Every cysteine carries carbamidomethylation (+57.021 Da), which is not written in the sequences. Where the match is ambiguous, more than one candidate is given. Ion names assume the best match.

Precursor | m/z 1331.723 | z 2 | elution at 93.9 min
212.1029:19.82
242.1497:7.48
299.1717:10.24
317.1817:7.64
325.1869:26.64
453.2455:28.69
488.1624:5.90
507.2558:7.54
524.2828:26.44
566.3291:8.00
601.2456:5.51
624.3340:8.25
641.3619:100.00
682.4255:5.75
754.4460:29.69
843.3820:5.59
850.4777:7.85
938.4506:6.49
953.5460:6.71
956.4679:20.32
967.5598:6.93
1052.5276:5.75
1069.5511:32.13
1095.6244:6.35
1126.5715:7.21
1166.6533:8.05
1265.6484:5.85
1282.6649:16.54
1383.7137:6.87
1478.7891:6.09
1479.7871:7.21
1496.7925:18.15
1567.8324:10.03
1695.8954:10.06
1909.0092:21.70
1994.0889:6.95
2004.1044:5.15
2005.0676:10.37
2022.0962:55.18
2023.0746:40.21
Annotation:
- 317.1817: y3 +QAV
- 641.3619: y6 +PNI
- 754.4460: y7 +L
- 967.5598: y10 +GGV
- 1095.6244: y11 +Q
- 1166.6533: y12 +A
- 488.1624: b4
- 601.2456: b5 +L
- 843.3820: b7 +NK
- 956.4679: b8 +L
- 1069.5511: b9 +L
- 1126.5715: b10 +G
- 1282.6649: b12 +GV
- 1383.7137: b13 +T
- 1496.7925: b14 +I
- 1567.8324: b15 +A
- 1695.8954: b16 +Q
- 1909.0092: b19 +GGV
- 2022.0962: b20 +L
- 299.1717: y3-18
- 624.3340: y6-17
- 938.4506: b8-18
- 1052.5276: b9-17
- 1265.6484: b12-17
- 1478.7891: b14-18
- 2005.0676: b20-17
- 1994.0889: a20
- 212.1029: internal PN
- 242.1497: internal IQ
- 325.1869: internal LPN
- 453.2455: internal PNIQ
- 524.2828: internal PNIQA
- 1479.7871: b14-18+i
Shortlist: {"NDEELNKLLGGVTIAQGGVLPNIQAV": "99%"}
Intensity explained: 87%; Precursor neutral mass: 2661.431 Da; Residues the ladder does not order: N1-E4, N6-K7, G11-V12, G17-V19, P21-I23, Q24-V26

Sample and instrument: Source organism: Homo sapiens. Recorded for this sample: material: lung tissue; clinical group: lung adenocarcinoma tumor; method: nanoLC-MS/MS, Q Exactive Plus, data-dependent, label-free. Peptides were fragmented with HCD.